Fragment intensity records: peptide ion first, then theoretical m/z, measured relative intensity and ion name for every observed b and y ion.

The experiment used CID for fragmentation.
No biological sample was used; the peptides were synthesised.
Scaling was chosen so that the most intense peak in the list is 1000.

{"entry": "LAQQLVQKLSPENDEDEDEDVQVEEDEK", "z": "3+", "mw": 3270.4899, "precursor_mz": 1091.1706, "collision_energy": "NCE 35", "mzs": [391.18, 441.25, 511.82, 520.22, 554.33, 555.34, 603.86, 649.27, 653.40, 725.41, 748.34, 781.46, 782.92, 789.82, 847.44, 854.34, 876.39, 904.95, 909.55, 911.85, 968.87, 969.48, 975.46, 1022.64, 1026.99, 1033.40, 1081.92, 1109.67, 1125.44, 1149.02, 1181.98, 1198.56, 1206.72, 1219.53, 1246.03, 1262.59, 1310.06, 1312.12, 1334.56, 1335.76, 1359.59, 1376.64, 1416.13, 1441.16, 1449.81, 1463.60, 1480.16, 1498.68, 1563.20, 1564.83, 1578.63, 1579.71, 1693.88, 1707.67, 1808.90, 1822.70, 1936.74], "intensities": [50, 20, 20, 140, 70, 60, 20, 450, 130, 20, 360, 140, 60, 20, 80, 10, 620, 60, 110, 30, 160, 110, 230, 560, 150, 30, 360, 1000, 580, 140, 130, 400, 20, 190, 190, 220, 20, 460, 230, 220, 250, 160, 90, 120, 20, 120, 40, 60, 80, 10, 120, 110, 10, 60, 10, 40, 20], "assignment": ["y3", "b4", "b9++", "y4", "b5", "b10++", "b11++", "y5", "b6", "b13++", "y6", "b7", "b14++", "y13++", "b15++", "y14++", "y7", "b16++", "b8", "y15++", "y16++", "b17++", "y8", "b9", "b18++", "y17++", "y18++", "b10", "y19++", "b20++", "y20++", "b21++", "b11", "y10", "y21++", "b22++", "y22++", "b23++", "y11", "b12", "y23++", "b24++", "y24++", "b25++", "b13", "y12", "y25++", "b26++", "b27++", "b14", "y13", "y27++", "b15", "y14", "b16", "y15", "y16"]}

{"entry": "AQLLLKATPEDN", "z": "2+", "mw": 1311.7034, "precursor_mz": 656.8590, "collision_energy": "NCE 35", "mzs": [200.10, 248.09, 313.19, 369.75, 377.13, 426.27, 444.23, 468.80, 474.18, 500.77, 533.32, 539.36, 557.31, 575.23, 590.83, 621.34, 646.27, 667.45, 738.49, 774.36, 839.53, 887.45, 936.59, 1000.53, 1065.63, 1113.61, 1180.66], "intensities": [30, 20, 90, 10, 20, 80, 20, 10, 870, 20, 30, 120, 40, 180, 210, 40, 30, 20, 140, 130, 1000, 150, 10, 100, 50, 140, 20], "assignment": ["b2", "y2", "b3", "b7++", "y3", "b4", "y8++", "b9++", "y4", "y9++", "b10++", "b5", "y10++", "y5", "b11++", "y11++", "y6", "b6", "b7", "y7", "b8", "y8", "b9", "y9", "b10", "y10", "b11"]}

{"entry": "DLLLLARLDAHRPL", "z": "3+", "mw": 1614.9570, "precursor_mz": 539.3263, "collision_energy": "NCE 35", "mzs": [229.15, 261.66, 297.18, 342.20, 385.26, 398.26, 454.80, 455.29, 489.29, 522.31, 524.80, 568.37, 581.35, 593.35, 616.36, 637.89, 694.43, 708.38, 795.51, 821.46, 1023.62], "intensities": [230, 40, 220, 220, 30, 10, 10, 100, 70, 40, 380, 40, 650, 60, 30, 1000, 850, 30, 30, 20, 60], "assignment": ["y2", "y4++", "y5++", "b3", "y3", "b7++", "b8++", "b4", "y8++", "y4", "y9++", "b5", "y10++", "y5", "b11++", "y11++", "y12++", "y6", "b7", "y7", "b9"]}

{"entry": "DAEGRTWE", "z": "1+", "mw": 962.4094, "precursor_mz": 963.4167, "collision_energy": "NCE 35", "mzs": [529.24, 630.28, 648.31, 777.35, 816.36, 848.39], "intensities": [50, 40, 400, 20, 60, 1000], "assignment": ["b5", "b6", "y5", "y6", "b7", "y7"]}

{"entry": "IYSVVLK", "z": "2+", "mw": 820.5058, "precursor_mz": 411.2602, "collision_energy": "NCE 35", "mzs": [147.11, 260.20, 277.15, 359.27, 364.19, 458.33, 545.37, 562.32, 675.41, 708.43], "intensities": [20, 20, 310, 20, 20, 30, 1000, 10, 10, 230], "assignment": ["y1", "y2", "b2", "y3", "b3", "y4", "y5", "b5", "b6", "y6"]}

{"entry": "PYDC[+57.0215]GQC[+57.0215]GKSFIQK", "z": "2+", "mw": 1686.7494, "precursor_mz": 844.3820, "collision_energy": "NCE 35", "mzs": [261.12, 275.17, 376.15, 388.26, 533.71, 535.32, 536.18, 577.22, 593.20, 622.36, 650.76, 656.81, 707.30, 714.32, 721.26, 750.45, 771.33, 795.86, 807.47, 881.29, 938.31, 967.50, 1066.41, 1095.56, 1152.58, 1153.44, 1300.51, 1312.61, 1413.59, 1427.64, 1541.65], "intensities": [41, 82, 306, 204, 61, 184, 204, 41, 102, 653, 82, 1000, 82, 490, 306, 102, 449, 347, 286, 184, 102, 388, 326, 82, 204, 306, 245, 245, 428, 122, 82], "assignment": ["b2", "y2", "b3", "y3", "b9++", "y4", "b4", "b10++", "b5", "y5", "b11++", "y11++", "b12++", "y12++", "b6", "y6", "b13++", "y13++", "y7", "b7", "b8", "y8", "b9", "y9", "y10", "b10", "b11", "y11", "b12", "y12", "b13"]}

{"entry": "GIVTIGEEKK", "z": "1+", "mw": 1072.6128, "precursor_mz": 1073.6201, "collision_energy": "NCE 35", "mzs": [371.23, 404.25, 484.31, 533.29, 541.33, 590.31, 670.38, 703.40, 799.42, 804.45, 903.51, 927.51], "intensities": [111, 125, 125, 111, 56, 806, 181, 528, 500, 1000, 542, 292], "assignment": ["b4", "y3", "b5", "y4", "b6", "y5", "b7", "y6", "b8", "y7", "y8", "b9"]}